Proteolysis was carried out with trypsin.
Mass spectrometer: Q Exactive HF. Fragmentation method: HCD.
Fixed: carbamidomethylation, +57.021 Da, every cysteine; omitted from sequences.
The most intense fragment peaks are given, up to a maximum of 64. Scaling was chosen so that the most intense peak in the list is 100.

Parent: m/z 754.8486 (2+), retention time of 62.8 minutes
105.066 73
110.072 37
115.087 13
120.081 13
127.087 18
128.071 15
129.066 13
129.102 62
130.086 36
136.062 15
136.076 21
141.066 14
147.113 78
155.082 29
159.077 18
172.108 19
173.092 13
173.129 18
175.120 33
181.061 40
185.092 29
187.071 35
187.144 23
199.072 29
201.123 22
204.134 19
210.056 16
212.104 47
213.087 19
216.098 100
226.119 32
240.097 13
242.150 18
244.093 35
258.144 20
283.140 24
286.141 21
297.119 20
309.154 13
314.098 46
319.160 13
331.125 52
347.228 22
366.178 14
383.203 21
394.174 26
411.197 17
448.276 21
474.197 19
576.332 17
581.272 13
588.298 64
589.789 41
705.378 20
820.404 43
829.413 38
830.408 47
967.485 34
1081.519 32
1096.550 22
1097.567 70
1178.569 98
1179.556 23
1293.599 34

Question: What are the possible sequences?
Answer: SQDPNFDEQTSLK 99%

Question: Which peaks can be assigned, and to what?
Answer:
ion	m/z
y1	147.113
y3	347.228
y4	448.276
y5	576.332
y6	705.378
y7	820.404
y9	1081.519
y10	1178.569
y10++	589.789
y11	1293.599
b2	216.098
b3	331.125
y1-H2O	129.102
y1-NH3	130.086
y10-NH3++	581.272
b2-NH3	199.072
b3-NH3	314.098
int DPNF	474.197
imm(F)	120.081